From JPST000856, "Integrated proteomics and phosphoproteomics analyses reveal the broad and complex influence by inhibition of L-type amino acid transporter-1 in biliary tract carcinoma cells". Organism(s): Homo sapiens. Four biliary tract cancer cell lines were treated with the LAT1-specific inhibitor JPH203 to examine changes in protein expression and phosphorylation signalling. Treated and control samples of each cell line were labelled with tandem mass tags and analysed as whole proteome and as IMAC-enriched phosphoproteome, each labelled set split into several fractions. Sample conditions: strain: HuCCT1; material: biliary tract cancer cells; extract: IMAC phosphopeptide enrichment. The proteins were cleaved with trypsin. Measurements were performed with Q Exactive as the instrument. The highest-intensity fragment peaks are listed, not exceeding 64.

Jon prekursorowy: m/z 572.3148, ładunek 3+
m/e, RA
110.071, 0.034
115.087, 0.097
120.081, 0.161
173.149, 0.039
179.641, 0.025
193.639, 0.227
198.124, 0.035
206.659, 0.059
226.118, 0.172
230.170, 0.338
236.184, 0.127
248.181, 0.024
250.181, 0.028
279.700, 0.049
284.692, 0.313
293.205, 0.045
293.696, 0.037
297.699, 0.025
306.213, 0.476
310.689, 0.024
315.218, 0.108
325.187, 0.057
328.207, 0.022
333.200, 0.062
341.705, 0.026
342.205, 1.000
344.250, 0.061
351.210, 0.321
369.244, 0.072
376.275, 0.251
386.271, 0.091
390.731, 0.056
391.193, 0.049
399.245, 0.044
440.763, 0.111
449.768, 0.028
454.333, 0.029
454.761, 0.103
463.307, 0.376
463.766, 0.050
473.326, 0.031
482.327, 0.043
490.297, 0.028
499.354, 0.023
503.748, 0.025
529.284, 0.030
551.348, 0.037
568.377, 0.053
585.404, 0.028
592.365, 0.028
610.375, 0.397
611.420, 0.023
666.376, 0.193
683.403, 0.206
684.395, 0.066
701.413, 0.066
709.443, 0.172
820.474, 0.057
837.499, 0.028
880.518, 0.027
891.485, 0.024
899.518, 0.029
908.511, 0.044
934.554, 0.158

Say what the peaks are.
y1 +K[TMT6plex] 376.28; y2 +S 463.31; y3 +F 610.38; y4 +V 709.44; y5 +Q 837.50; y6 +P 934.55; b1 +[TMT6plex]-R 386.27; b1 2+ 193.64; b2 +I 499.35; b2 2+ 250.18; b4 2+ +S[Phospho]D 391.19; b6 2+ +PQ 503.75; y3-H2O 592.37; y5-NH3 820.47; b2-NH3 482.33; b3-H3PO4 568.38; b3-H3PO4 2+ 284.69; b4-H3PO4 683.40; b4-H3PO4 2+ 342.21; b5-H3PO4 2+ 390.73; b6-H3PO4 908.51; b6-H3PO4 2+ 454.76; int. PQ-CO 198.12; int. PQ 226.12; int. PQV 325.19; imm F 120.08; intact tag 230.17

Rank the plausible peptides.
1) [TMT6plex]-RIS[Phospho]DPQVFSK[TMT6plex]: 0.99

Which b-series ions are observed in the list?
b1, b2, b4 and b6.

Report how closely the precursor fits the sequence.
The computed m/z is 572.3146; the error is therefore +0.3 ppm.

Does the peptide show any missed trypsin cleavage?
The peptide has 1, after R1.